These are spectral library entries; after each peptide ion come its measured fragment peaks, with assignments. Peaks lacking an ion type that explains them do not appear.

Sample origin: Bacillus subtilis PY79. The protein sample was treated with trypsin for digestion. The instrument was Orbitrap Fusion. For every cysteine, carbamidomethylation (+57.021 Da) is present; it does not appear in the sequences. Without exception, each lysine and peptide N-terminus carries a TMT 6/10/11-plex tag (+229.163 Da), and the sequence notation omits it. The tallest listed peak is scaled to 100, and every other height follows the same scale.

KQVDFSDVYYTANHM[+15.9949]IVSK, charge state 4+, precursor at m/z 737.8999
110.071	21	immonium H
120.081	1	immonium F
136.076	15	immonium Y
224.115	1	NH-CO internal
230.170	15	whole tag
247.108	2	YT-H2O internal
252.109	1	NH internal
265.118	1	YT internal
376.276	10	y1
463.309	22	y2
559.434	2	a1
562.378	21	y3
587.430	3	b1
675.463	21	y4
715.487	4	b2
758.500	19	y5-CH4SO
786.561	3	a3
814.557	2	b3
822.497	3	y5
895.565	4	y6-CH4SO
929.585	31	b4
959.553	1	y6
1076.654	6	b5
1163.683	5	b6
1260.702	2	b7-H2O
1278.710	100	b7
1349.784	3	a8
1350.787	3	a8 iso1
1377.784	62	b8
1512.847	7	a9
1540.847	40	b9
1675.920	2	a10
1703.906	10	b10
1786.947	13	b11-H2O
1804.958	6	b11
1857.978	3	b12-H2O
Posterior probability: 99%

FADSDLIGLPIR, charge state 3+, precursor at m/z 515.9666
120.081	2	immonium F
158.093	2	y1-NH3
175.119	12	y1
183.149	6	LP-CO internal
211.144	4	LP internal
230.170	10	whole tag
268.166	2	GLP internal
271.177	2	y2-NH3
288.204	1	y2
349.244	2	a1
368.230	16	y3-NH3
377.239	5	b1
385.257	16	y3
448.277	6	b2
498.341	5	y4
538.337	1	y5-NH3
555.363	57	y5
563.304	16	b3
632.326	4	b4-H2O
650.337	5	b4
668.448	15	y6
747.354	3	b5-H2O
765.364	100	b5
781.533	2	y7
850.453	6	a6
878.448	19	b6
1048.554	1	b8
Posterior probability: 99%

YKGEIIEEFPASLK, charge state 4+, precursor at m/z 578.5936
102.055	3	immonium E
120.081	22	immonium F
136.076	3	immonium Y
141.102	6	PA-CO internal
169.097	5	PA internal
230.170	9	whole tag
238.119	2	PAS-H2O internal
241.082	1	EE-H2O internal
256.129	2	PAS internal
259.093	1	EE internal
376.277	24	y1
489.361	11	y2
558.383	2	y3-H2O
576.394	31	y3
629.421	3	y4-H2O
647.431	19	y4
726.474	5	y5-H2O
744.484	26	y5
807.515	1	b3
908.563	5	a4
936.559	39	b4
1021.646	14	a5
1049.643	50	b5
1134.732	8	a6
1162.728	41	b6
1263.775	12	a7
1291.770	80	b7
1392.814	19	a8
1402.803	3	b8-H2O
1420.812	100	b8
1539.888	9	a9
1549.868	1	b9-H2O
1567.878	14	b9
Posterior probability: 99%

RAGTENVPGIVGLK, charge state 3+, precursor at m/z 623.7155
155.082	12	PG internal
230.171	20	whole tag
268.166	10	PGI internal
367.235	2	VPGI internal
376.277	26	y1
489.361	10	y2
546.383	58	y3
598.354	2	b4-NH3
645.451	38	y4
716.427	6	a5
727.396	4	b5-NH3
744.423	24	b5
758.537	6	y5
815.557	16	y6
830.471	21	a6
841.439	15	b6-NH3
858.465	100	b6
912.610	34	y7
929.539	95	a7
940.506	4	b7-NH3
957.533	32	b7
1054.587	6	b8
1083.613	6	a9
1094.583	4	b9-NH3
1111.608	53	b9
1196.697	24	a10
1224.691	12	b10
1323.759	3	b11
1380.785	3	b12
Posterior probability: 99%

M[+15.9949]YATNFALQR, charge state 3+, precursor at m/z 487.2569
120.081	47	immonium F
136.076	24	immonium Y
175.119	29	y1
230.171	100	whole tag
286.152	18	y2-NH3
303.178	16	y2
377.207	55	b1
416.263	46	y3
476.272	21	b2-CH4SO
512.276	29	a2
540.271	63	b2
547.310	22	b3-CH4SO
611.308	23	b3
634.369	30	y5
648.357	17	b4-CH4SO
694.345	8	b4-H2O
712.356	9	b4
731.386	9	y6-NH3
748.412	19	y6
762.400	26	b5-CH4SO
826.398	19	b5
832.434	10	y7-NH3
849.460	11	y7
Posterior probability: 99%

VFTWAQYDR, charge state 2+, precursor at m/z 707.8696
101.072	5	immonium Q
112.087	5	immonium R-NH3
120.081	3	immonium F
136.076	14	immonium Y
158.093	11	y1-NH3
175.119	66	y1
200.104	7	AQ internal
230.171	99	whole tag
258.124	4	WA internal
260.140	3	TW-CO internal
273.120	13	y2-NH3
279.098	5	YD internal
288.135	6	TW internal
290.147	4	y2
301.245	40	a1
329.240	41	b1
386.184	5	WAQ internal
435.204	4	y3-H2O
436.184	10	y3-NH3
448.314	5	a2
453.210	7	y3
476.308	26	b2
506.242	4	FTWA internal
549.361	7	a3
559.346	8	b3-H2O
564.243	3	y4-NH3
577.357	48	b3
581.270	5	y4
652.307	12	y5
735.442	14	a4
745.427	8	b4-H2O
763.436	31	b4
806.481	4	a5
821.360	5	y6-NH3
834.473	36	b5
838.386	17	y6
934.536	4	a6
939.434	22	y7
962.531	20	b6
1068.490	3	y8-H2O
1086.502	66	y8
1414.736	100	precursor
Posterior probability: 99%